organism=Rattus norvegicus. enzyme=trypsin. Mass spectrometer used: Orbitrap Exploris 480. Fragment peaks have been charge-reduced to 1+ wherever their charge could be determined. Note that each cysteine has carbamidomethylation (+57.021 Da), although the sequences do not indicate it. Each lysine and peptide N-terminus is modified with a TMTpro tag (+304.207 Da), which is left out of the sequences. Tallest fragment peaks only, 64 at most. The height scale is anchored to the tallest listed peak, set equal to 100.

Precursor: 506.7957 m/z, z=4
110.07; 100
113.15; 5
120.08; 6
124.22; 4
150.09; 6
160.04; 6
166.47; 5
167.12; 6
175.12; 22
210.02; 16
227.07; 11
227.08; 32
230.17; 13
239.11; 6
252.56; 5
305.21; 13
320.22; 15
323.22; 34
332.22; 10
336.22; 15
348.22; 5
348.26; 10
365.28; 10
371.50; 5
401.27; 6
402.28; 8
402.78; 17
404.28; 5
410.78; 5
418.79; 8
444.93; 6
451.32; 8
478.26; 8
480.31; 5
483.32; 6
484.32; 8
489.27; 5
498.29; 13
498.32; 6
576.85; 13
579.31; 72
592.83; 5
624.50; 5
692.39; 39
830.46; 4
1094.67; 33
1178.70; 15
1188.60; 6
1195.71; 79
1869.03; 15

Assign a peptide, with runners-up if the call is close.
VKEETHITTTTR 0.99

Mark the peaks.
175.12 = y1, 478.26 = y4, 579.31 = y5, 692.39 = y6, 404.28 = b1, 418.79 = b2(2+), 483.32 = b3(2+), 1094.67 = b4, 1195.71 = b5, 444.93 = b6(3+), 239.11 = TH internal, 110.07 = immonium H, 305.21 = tag ion